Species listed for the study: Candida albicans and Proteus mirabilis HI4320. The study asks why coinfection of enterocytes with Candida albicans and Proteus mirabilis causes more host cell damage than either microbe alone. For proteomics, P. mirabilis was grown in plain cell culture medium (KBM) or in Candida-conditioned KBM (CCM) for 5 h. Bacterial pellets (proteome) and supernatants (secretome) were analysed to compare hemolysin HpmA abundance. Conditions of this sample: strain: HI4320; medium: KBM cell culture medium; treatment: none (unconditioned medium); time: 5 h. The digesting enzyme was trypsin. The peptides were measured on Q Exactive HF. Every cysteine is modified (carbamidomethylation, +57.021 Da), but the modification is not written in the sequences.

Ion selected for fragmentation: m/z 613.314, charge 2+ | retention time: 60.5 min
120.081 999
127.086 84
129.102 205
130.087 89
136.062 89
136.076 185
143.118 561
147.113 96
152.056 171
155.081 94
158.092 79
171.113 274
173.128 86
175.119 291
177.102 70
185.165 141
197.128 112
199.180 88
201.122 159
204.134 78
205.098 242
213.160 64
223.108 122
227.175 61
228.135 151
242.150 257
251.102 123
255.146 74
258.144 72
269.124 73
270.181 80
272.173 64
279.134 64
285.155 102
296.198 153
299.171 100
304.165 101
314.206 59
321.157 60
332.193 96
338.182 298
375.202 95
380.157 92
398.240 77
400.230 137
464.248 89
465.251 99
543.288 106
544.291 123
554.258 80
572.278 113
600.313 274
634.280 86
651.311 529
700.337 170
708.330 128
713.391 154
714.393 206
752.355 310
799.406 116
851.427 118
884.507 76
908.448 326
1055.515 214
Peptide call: AVFGVTPSEYR
Confidence in the match: confident
Next best: none close
Elemental formula: C56H84N14O17 | Monoisotopic mass: 1224.6139 Da | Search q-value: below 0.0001 | Taxon: Proteus mirabilis | Precursor neutral mass: 1224.613 Da
What each peak is: 120.081 [immonium F], 136.076 [immonium Y], 143.118 [a2+], 158.092 [y1-NH3+], 171.113 [b2+], 173.128 [internal VT-CO], 175.119 [y1+], 177.102 [internal FG-CO], 201.122 [internal VT], 205.098 [internal FG], 258.144 [internal GVT], 304.165 [internal VFG], 321.157 [y2-NH3+], 338.182 [y2+], 375.202 [b4+], 554.258 [y4+], 634.280 [y5-NH3+], 651.311 [y5+], 752.355 [y6+], 851.427 [y7+], 908.448 [y8+], 1055.515 [y9+]